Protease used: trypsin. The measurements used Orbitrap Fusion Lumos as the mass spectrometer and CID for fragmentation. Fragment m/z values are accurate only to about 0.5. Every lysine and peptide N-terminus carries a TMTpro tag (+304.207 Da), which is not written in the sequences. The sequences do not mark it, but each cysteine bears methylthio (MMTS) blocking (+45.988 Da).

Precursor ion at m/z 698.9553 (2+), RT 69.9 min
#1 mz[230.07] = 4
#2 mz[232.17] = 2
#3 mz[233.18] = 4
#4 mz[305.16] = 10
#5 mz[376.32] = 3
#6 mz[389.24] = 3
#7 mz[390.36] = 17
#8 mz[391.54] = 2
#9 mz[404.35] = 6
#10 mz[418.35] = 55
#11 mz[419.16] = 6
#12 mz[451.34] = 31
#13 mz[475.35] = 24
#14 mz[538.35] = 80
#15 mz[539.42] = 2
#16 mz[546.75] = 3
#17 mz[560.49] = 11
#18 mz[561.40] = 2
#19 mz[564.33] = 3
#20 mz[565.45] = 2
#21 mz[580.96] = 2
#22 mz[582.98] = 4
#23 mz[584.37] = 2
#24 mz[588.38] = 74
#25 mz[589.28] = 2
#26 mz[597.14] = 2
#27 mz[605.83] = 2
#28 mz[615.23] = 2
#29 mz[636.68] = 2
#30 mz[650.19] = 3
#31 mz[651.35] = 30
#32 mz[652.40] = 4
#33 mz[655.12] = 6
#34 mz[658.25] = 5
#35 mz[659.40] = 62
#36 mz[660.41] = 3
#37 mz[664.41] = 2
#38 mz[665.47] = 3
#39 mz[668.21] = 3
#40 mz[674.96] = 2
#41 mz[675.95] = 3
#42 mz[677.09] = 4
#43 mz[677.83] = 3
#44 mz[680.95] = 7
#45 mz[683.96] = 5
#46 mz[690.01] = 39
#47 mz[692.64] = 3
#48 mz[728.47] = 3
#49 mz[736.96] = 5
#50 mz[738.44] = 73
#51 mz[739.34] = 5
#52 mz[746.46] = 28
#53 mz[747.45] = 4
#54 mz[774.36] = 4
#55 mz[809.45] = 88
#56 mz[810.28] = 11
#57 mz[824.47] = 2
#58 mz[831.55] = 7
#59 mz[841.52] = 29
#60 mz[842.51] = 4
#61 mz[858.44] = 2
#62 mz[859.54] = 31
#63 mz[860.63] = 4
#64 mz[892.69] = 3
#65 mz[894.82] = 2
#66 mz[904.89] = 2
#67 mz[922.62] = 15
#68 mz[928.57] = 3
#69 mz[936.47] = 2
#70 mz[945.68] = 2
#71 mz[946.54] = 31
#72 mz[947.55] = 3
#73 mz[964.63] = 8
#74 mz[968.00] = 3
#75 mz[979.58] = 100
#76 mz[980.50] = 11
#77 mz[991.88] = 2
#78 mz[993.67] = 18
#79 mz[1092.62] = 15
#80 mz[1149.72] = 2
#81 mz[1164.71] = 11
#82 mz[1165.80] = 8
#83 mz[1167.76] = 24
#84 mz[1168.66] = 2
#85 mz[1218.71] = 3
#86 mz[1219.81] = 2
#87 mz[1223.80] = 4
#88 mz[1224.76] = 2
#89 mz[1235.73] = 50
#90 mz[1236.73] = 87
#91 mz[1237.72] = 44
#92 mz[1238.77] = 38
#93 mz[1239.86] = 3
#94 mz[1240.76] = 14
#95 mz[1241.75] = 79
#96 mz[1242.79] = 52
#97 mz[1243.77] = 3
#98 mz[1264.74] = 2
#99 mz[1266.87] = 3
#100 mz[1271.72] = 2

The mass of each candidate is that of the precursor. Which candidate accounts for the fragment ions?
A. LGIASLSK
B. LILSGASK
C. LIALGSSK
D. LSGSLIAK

It's A: LGIASLSK. b and y ions matched in the spectrum: 14 for A, 6 for B, 6 for C and 5 for D.

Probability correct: 0.99
Peaks accounted for:
a1: 390.36
b1: 418.35
b1 13C: 419.16
y1: 451.34
b2: 475.35
y2: 538.35
y2 13C: 539.42
a3: 560.49
b3: 588.38
b3 13C: 589.28
y3: 651.35
y3 13C: 652.40
b4: 659.40
b4 13C: 660.41
p-H2O^2+: 690.01
b5-H2O: 728.47
y4: 738.44
y4 13C: 739.34
b5: 746.46
b5 13C: 747.45
y5: 809.45
y5 13C: 810.28
a6: 831.55
b6-H2O: 841.52
b6-H2O 13C: 842.51
b6: 859.54
b6 13C: 860.63
y6: 922.62
b7-H2O: 928.57
b7: 946.54
b7 13C: 947.55
y7: 979.58
y7 13C: 980.50